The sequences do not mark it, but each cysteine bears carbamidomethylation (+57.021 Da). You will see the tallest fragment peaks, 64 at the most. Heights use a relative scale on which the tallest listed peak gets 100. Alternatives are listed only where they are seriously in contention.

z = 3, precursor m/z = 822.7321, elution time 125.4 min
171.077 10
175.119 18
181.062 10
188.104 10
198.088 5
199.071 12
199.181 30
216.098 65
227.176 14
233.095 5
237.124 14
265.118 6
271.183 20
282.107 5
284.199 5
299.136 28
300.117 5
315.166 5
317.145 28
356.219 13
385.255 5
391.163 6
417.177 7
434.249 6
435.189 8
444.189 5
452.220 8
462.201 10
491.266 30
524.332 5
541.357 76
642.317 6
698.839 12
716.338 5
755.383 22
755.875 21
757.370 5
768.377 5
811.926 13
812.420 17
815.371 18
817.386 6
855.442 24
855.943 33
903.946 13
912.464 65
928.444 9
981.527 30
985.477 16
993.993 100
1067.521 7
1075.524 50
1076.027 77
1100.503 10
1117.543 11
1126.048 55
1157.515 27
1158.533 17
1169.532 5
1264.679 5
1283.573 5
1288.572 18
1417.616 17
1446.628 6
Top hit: TNTYYNSLINWDNPNDPIRR 99%
Molecular formula: C108H160N32O35
Theoretical neutral mass: 2465.1724 Da
Error: +0.8 ppm
Intensity explained: 76%
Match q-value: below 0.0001
Protein match: Putative L-lysine 2,3-aminomutase aq_1632 (aq_1632, O67554)
Organism: Aquifex aeolicus
Measured neutral mass: 2465.174 Da
Residues whose order the peaks leave open: T1-N2, N10-D12, P14-D16, P17-R19
Marked peaks:
175.119 → y1+
541.357 → y4+
271.183 → y4++
434.249 → y7++
981.527 → y8+
491.266 → y8++
698.839 → y11++
755.383 → y12++
811.926 → y13++
855.442 → y14++
912.464 → y15++
993.993 → y16++
1075.524 → y17++
1126.048 → y18++
216.098 → b2+
317.145 → b3+
524.332 → y4-NH3+
903.946 → y15-NH3++
985.477 → y16-NH3++
1117.543 → y18-NH3++
198.088 → b2-H2O+
199.071 → b2-NH3+
299.136 → b3-H2O+
300.117 → b3-NH3+
462.201 → b4-H2O+
188.104 → a2+
199.181 → internal LI-CO
227.176 → internal LI
237.124 → internal TY-CO
265.118 → internal TY
315.166 → internal NSL
855.943 → y14++ isotope
1076.027 → y17++ isotope

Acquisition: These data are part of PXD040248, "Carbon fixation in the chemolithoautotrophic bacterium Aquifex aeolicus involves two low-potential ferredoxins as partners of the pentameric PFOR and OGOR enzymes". Organism: Aquifex aeolicus. Sample conditions: strain: VF5; material: cells; medium: SME mineral medium with H2/CO2 and thiosulfate; time: late exponential phase; extract: soluble fraction. enzyme=trypsin. Acquired on Q Exactive with HCD.